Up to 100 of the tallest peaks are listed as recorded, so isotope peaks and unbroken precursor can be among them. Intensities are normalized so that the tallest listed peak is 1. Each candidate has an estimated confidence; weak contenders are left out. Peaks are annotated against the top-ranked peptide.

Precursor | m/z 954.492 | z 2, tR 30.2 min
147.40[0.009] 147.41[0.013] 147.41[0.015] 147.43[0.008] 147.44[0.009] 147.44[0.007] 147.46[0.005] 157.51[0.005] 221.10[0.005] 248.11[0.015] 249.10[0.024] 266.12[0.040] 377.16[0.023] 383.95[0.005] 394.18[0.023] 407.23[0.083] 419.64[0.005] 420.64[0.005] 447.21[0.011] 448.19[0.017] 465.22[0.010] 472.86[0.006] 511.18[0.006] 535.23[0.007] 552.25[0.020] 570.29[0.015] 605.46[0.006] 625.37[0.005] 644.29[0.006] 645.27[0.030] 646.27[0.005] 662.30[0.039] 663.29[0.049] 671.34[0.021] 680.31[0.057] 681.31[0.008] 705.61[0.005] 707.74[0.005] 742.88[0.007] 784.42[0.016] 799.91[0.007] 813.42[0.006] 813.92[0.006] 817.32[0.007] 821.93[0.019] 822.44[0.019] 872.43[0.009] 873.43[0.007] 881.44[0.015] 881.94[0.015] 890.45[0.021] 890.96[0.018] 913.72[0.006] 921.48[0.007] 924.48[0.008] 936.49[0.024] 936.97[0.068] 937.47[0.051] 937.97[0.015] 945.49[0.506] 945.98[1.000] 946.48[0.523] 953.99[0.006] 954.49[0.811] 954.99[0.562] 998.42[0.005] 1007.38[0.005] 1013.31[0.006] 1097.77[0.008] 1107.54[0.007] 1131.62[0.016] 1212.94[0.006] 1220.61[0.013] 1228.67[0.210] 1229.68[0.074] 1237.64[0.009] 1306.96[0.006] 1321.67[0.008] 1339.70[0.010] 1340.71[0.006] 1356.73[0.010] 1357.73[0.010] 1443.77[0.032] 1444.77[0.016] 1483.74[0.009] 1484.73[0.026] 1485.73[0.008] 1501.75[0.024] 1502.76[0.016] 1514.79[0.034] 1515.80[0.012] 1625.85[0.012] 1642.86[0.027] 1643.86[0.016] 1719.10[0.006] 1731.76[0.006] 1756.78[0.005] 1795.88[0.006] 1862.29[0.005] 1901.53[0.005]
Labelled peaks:
ion	m/z
y3	407.23
y4	570.29
y5	671.34
y6	784.42
y7	921.48
y9	1131.62
y10	1228.67
y11	1356.73
y12	1443.77
y13	1514.79
y14	1642.86
y14++	821.93
b2	266.12
b3	394.18
b4	465.22
b5	552.25
b6	680.31
b11	1237.64
b13	1501.75
b14++	799.91
b15++	881.44
y11-NH3	1339.70
y14-NH3++	813.42
b2-H2O	248.11
b2-NH3	249.10
b3-NH3	377.16
b4-H2O	447.21
b4-NH3	448.19
b5-NH3	535.23
b6-H2O	662.30
b6-NH3	663.29
b10-NH3	1107.54
b11-NH3	1220.61
b12-NH3	1321.67
b13-H2O	1483.74
b13-NH3	1484.73
b15-H2O++	872.43
precursor-H2O++	945.49
precursor-NH3++	945.98
precursor++	954.49
b6 isotope	681.31
y14-NH3++ isotope	813.92
y14++ isotope	822.44
b15++ isotope	881.94
precursor-NH3++ isotope	946.48
precursor++ isotope	954.99
y10 isotope	1229.68
y11-NH3 isotope	1340.71
y11 isotope	1357.73
y12 isotope	1444.77
b13-NH3 isotope	1485.73
b13 isotope	1502.76
y13 isotope	1515.80
y14 isotope	1643.86
Suggested sequence: QHQASQPPLHLTYPYK
Match confidence: 0.99
Molecular formula: C88H130N24O24 | Theoretical neutral mass: 1906.9690 Da | Observed mass: 1906.969 Da | Order not fixed by the main ion series: Q1-H2, P8-L9

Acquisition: Sample details: run type: standard. For these spectra the fragmentation method was HCD. These are synthetic peptides, not a digest.